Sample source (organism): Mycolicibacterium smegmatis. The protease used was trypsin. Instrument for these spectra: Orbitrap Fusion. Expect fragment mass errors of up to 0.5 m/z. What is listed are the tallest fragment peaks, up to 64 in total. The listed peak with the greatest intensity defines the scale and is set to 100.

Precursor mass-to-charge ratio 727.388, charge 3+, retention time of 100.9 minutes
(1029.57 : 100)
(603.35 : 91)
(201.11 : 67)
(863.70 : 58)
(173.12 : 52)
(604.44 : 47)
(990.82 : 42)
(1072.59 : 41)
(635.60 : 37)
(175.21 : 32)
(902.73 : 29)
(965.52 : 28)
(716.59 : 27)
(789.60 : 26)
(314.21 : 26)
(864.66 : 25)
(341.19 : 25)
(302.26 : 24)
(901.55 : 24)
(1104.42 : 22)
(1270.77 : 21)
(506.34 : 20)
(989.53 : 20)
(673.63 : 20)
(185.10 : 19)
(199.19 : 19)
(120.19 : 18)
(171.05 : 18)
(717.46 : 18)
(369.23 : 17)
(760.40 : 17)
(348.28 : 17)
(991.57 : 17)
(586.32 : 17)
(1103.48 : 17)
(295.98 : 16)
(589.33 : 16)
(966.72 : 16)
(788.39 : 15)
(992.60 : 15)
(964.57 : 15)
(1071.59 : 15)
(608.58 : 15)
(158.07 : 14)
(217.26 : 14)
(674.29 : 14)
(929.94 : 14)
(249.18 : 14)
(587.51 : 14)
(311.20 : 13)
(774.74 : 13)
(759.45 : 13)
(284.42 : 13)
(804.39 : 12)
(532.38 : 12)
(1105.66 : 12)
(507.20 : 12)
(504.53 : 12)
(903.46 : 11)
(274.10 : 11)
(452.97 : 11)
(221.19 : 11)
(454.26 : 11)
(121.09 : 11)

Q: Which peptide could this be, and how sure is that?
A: AEFAEREGVNLTFLPFIAR
Est. probability: 99%
Lower-ranked matches: none

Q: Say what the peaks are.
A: 120.19 imm(F) | 173.12 a2 | 175.21 y1 | 201.11 b2 | 302.26 y5²⁺ | 348.28 b3 | 506.34 y4 | 603.35 y5 | 604.44 y5 iso1 | 716.59 y6 | 789.60 b14²⁺ | 863.70 y7 | 864.66 y7 iso1 | 902.73 b16-H2O²⁺ | 964.57 y8 | 989.53 b9 | 990.82 y17²⁺ | 1103.48 b10

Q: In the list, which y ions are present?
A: y1, y4, y5, y6, y7, y8 and y17.